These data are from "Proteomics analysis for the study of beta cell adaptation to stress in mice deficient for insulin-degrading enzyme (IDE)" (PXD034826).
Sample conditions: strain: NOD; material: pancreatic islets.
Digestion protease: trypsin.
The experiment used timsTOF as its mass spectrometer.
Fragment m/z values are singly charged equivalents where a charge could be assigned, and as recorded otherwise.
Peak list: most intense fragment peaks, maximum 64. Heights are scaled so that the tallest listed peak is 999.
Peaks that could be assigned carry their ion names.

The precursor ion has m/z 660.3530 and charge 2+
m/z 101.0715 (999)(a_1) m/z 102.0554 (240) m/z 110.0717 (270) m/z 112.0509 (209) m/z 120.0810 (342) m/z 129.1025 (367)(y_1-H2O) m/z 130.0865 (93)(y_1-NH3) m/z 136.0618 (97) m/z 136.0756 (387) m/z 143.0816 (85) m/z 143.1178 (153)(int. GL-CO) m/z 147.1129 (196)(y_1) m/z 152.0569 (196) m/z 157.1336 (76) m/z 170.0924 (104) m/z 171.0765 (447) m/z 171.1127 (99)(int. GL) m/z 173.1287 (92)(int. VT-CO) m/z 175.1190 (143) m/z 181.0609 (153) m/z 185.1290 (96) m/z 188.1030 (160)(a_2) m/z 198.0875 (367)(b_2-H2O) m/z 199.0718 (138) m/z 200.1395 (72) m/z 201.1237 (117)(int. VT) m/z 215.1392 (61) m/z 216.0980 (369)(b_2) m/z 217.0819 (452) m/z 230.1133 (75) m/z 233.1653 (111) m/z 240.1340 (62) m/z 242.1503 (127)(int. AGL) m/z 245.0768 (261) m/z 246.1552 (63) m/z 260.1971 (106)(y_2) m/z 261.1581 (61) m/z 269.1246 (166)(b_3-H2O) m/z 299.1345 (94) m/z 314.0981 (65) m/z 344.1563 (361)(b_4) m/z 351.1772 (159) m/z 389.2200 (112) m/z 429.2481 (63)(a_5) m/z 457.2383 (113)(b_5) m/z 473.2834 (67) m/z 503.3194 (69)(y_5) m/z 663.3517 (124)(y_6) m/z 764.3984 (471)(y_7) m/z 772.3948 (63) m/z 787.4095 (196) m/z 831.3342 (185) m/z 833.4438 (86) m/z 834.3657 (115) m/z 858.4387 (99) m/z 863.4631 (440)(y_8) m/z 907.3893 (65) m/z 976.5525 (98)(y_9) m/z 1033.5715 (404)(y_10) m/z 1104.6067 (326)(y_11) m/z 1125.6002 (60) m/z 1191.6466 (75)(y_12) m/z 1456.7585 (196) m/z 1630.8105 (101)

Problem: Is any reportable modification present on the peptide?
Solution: Yes, it has carbamidomethylation on the N-terminus and carbamidomethylation on C8.

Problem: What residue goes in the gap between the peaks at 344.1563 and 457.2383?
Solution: Delta = 113.0820; match: leucine or isoleucine (L/I) (residue mass 113.0841).

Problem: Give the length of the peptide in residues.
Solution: Number of residues: 13.

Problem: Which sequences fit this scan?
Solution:
* [+57.0215]-ASAGLVTC[+57.0215]GSVLK, probability 85%

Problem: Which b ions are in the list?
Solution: b2, b4 and b5.

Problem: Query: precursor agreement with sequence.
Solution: The m/z should be 660.3530 in theory, so the error is 0.0 ppm.

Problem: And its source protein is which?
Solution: Stromal cell-derived factor 2-like protein 1 (Sdf2l1, Q9ESP1), residues 31 to 43.

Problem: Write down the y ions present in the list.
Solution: y1, y2, y5, y6, y7, y8, y9, y10, y11 and y12.